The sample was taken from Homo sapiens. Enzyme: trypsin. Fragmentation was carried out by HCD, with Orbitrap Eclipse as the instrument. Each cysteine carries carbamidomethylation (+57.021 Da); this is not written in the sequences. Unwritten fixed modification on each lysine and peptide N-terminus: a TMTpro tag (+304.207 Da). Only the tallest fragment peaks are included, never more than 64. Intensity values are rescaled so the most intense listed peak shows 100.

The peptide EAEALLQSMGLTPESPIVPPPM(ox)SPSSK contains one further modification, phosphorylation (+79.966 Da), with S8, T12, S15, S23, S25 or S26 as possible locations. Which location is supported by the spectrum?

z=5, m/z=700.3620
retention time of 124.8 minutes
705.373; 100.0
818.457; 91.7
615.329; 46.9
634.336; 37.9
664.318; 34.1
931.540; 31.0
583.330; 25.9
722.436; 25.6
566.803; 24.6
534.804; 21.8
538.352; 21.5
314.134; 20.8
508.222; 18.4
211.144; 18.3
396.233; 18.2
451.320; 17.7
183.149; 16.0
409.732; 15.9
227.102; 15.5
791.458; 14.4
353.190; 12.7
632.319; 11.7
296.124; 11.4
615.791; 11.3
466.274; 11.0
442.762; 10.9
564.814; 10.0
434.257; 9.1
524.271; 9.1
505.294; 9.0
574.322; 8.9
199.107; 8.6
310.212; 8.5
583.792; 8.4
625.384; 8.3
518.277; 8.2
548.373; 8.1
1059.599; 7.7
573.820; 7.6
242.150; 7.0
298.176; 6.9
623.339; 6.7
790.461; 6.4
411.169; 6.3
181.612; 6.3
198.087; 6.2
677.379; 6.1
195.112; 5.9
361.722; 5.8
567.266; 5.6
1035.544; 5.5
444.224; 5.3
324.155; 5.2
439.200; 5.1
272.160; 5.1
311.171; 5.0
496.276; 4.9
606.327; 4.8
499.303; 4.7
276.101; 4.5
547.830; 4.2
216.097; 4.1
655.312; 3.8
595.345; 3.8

It sits on S23: EAEALLQSMGLTPESPIVPPPM(ox)S(ph)PSSK. When tested against y4++ at 361.722, y3+ at 625.384 and y4+ at 722.436, the placement at S23 holds and the placement at S25 does not. A modification at S23 accounts for y2+ at 538.352, y3+ at 625.384 and y4+ at 722.436, whereas one at S26 does not. Looking at y7++ at 567.266, y8++ at 615.791 and y9++ at 664.318, the match is with S23, not with S15.

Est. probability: 99%
Peak assignments: {"y1+": 451.320, "y2+": 538.352, "y3+": 625.384, "y4+": 722.436, "y4++": 361.722, "y7++": 567.266, "y8++": 615.791, "y9++": 664.318, "b1+": 434.257, "b2+": 505.294, "b3+": 634.336, "b4+": 705.373, "b5+": 818.457, "b6+": 931.540, "b7+": 1059.599, "y5-H3PO4+": 791.458, "y5-H3PO4++": 396.233, "y7-H3PO4+": 1035.544, "y7-H3PO4++": 518.277, "y8-H3PO4++": 566.803, "y8-CH4SO++": 583.792, "y9-H3PO4++": 615.329, "y9-CH4SO++": 632.319, "y9-H2O++": 655.312, "a4+": 677.379, "a5+": 790.461, "PI-CO internal": 183.149, "PP internal": 195.112, "QS-H2O internal": 198.087, "TP internal": 199.107, "PI internal": 211.144, "QS internal": 216.097, "PE internal": 227.102, "LQ internal": 242.150, "GLT internal": 272.160, "SMG internal": 276.101, "PES-H2O internal": 296.124, "SPI internal": 298.176, "PIV internal": 310.212, "PES internal": 314.134, "PPPM(ox) internal": 439.200, "PESPI internal": 524.271, "PESPIV internal": 623.339}